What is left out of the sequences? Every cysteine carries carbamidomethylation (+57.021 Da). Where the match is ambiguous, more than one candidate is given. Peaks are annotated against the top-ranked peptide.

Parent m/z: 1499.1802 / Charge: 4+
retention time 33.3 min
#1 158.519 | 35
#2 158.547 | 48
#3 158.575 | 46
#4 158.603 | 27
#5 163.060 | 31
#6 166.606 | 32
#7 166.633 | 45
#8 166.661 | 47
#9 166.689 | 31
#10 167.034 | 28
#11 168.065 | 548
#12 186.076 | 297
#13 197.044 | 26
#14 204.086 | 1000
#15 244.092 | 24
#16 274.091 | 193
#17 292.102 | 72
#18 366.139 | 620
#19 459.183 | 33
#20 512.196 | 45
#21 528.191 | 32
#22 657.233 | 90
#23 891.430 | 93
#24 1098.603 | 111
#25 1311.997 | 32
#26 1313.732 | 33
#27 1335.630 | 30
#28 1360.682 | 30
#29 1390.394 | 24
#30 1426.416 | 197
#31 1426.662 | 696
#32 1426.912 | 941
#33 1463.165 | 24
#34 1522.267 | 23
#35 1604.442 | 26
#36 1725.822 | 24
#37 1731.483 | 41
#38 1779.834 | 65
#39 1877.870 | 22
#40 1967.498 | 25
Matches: unknown

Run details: The proteins had been digested by trypsin. The data were collected using HCD fragmentation.